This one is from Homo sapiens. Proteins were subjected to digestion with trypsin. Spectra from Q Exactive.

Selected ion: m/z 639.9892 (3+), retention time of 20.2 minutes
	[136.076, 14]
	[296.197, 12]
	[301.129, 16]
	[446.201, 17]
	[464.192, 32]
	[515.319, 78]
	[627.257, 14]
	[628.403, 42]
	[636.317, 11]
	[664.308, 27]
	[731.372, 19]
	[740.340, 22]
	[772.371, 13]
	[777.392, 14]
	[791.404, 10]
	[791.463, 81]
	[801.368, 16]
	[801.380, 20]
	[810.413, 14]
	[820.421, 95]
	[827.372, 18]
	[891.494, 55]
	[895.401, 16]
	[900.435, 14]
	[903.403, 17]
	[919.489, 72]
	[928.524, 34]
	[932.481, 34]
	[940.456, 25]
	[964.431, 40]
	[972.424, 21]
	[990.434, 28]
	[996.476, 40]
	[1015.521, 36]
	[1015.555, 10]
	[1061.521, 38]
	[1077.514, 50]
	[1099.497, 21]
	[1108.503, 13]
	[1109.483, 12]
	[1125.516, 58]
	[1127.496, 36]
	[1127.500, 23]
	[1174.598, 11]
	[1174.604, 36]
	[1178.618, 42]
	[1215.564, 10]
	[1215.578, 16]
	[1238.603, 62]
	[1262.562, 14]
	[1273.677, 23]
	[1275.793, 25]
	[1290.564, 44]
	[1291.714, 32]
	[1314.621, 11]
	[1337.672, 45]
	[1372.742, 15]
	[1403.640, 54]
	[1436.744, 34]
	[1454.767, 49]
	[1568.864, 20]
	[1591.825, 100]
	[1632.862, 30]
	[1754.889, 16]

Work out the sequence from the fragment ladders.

In neutral form, the 3+ precursor at m/z 639.9892 has a mass of 1916.946 Da.

From the C-terminus, the y series, with water plus one proton (19.018) as its origin:
y? 515.319: +496.301 = a gap of unknown composition
y? 628.403: +113.084 = L/I
y? 791.463: +163.060 = Y
y? 928.524: +137.061 = H
y? 1015.555: +87.031 = S
y? 1178.618: +163.063 = Y
y? 1291.714: +113.096 = L/I
y? 1454.767: +163.053 = Y
y? 1591.825: +137.058 = H
y? 1754.889: +163.064 = Y
Gap between the last y ion and the whole peptide (MH+): 163.06 = Y

From the N-terminus, the b series, with one proton (1.007) as its origin:
b? 464.192: +463.185 = a gap of unknown composition
b? 627.257: +163.065 = Y
b? 740.340: +113.083 = L/I
b? 903.403: +163.063 = Y
b? 990.434: +87.031 = S
b? 1127.496: +137.062 = H
b? 1290.564: +163.068 = Y
b? 1403.640: +113.076 = L/I
End of the b ladder to MH+ - H2O: 496.30 = a gap of unknown composition

Reading, N- to C-terminus: YYHYLYSHYL{496.301} (unresolved stretches are given as masses). Mass does not tell L from I, so L stands for either.

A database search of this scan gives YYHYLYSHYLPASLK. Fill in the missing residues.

Gap 496.301 -> PASLK (496.301)
The peptide's calculated mass is 1916.946 Da.

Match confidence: high
Fragment ions: imm Y = 136.076, YH internal = 301.129, b3 = 464.192, y5 = 515.319, b4 = 627.257, y6 = 628.403, b5 = 740.340, y7 = 791.463, b6 = 903.403, y8 = 928.524, b7-H2O = 972.424, b7 = 990.434, y9 = 1015.555, a8 = 1099.497, b8-H2O = 1109.483, b8 = 1127.496, y10 = 1178.618, a9 = 1262.562, b9 = 1290.564, y11 = 1291.714, b10 = 1403.640, y12-H2O = 1436.744, y12 = 1454.767, y13 = 1591.825, y14 = 1754.889
Probable co-eluting peptide: HRWPATAVPVVVIEGESKVM[+15.9949]SSR [z=4] - y7 = 810.413, b7 = 820.421, b8 = 919.489, y9 = 996.476, y10 = 1125.516, y11 = 1238.603, y12 = 1337.672, y15 = 1632.862